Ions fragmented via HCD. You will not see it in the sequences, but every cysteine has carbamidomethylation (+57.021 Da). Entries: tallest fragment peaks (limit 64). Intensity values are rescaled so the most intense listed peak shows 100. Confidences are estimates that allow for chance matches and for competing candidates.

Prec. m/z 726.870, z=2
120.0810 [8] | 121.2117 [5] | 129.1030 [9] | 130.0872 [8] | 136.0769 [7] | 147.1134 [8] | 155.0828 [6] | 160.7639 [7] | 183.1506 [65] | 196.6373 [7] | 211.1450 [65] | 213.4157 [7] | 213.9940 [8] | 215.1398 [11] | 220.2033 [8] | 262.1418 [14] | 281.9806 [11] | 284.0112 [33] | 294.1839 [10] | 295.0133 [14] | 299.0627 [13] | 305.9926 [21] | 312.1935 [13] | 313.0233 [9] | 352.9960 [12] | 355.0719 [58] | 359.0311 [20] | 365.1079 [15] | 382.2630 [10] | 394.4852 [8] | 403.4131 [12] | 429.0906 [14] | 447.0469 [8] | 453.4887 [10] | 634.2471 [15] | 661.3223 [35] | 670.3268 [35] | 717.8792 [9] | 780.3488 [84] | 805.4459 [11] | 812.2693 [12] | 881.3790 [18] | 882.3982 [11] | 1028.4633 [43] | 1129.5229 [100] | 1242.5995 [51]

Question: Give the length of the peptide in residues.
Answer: A total of 12 residues.

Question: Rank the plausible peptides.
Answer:
- LPLTFTPEEYDK: firm

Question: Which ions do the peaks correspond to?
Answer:
y1	147.11
y2	262.14
y6	780.35
y8	1028.46
y9	1129.52
y10	1242.60
y11 2+	670.33
b2	211.15
y1-H2O	129.10
y1-NH3	130.09
y11-H2O 2+	661.32
a2	183.15
internal-LT	215.14
internal-PLT-H2O	294.18
internal-PLT	312.19
imm(F)	120.08
imm(Y)	136.08

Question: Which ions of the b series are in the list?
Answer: b2.

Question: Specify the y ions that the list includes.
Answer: y1, y2, y6, y8, y9, y10 and y11.

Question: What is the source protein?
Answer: Transmembrane protein 107 (TMEM107, Q6UX40), residues 37 to 48.

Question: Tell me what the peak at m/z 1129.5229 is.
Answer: m/z 1129.5229 = y9; the last 9 residues (TFTPEEYDK), charge 1+.